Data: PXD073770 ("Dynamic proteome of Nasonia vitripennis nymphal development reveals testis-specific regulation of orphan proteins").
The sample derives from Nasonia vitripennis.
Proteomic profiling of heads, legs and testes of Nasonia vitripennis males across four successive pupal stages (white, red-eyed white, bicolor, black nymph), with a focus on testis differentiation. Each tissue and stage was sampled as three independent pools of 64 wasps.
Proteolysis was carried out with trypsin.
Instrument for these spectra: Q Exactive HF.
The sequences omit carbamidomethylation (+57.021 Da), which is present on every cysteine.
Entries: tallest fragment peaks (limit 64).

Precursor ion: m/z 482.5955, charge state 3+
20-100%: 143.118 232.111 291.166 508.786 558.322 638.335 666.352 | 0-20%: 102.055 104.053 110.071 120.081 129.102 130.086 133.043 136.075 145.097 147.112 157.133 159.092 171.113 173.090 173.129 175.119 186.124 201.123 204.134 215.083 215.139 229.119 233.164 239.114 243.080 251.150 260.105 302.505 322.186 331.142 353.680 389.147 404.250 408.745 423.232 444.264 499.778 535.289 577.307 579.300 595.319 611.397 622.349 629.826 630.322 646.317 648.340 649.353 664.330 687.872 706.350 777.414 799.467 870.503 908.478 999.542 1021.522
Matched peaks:
102.055,immonium E
104.053,immonium M
133.043,immonium C(cam)
143.118,a2
171.113,b2
175.119,y1
201.123,internal VE-CO
229.119,internal VE
232.111,internal VC-CO
260.105,internal VC
331.142,b3
389.147,internal CVE
408.745,y7²⁺
444.264,y8²⁺
499.778,y9-H2O²⁺
508.786,y9²⁺
558.322,y10²⁺
611.397,y5-NH3
629.826,y11-NH3²⁺
630.322,y11-NH3²⁺ M+1
638.335,y11²⁺
687.872,y12²⁺
799.467,y7-NH3
870.503,y8-NH3
999.542,y9-NH3
Peptide call: AVCVEAGMIALRR
Confidence: near certain
Mods: only the fixed ones
Molecular formula: C60H108N20O17S2
Monoisotopic mass: 1444.7643 Da
Error: +0.3 ppm
Bond coverage: 7 of 12
Protein match: AAA+ ATPase domain-containing protein (100115023, A0A7M7GEU2)
Location: 387-399
Looks chimeric with: TAIHTAAIEMLSGK, charge 3, m/z 481.59; its peaks: y1 147.112, b2 173.090, y2 204.134, y3 291.166, y4 404.250, b4 423.232, y5 535.289, b6 595.319, y6 664.330, b7 666.352, y7 777.414, b9 908.478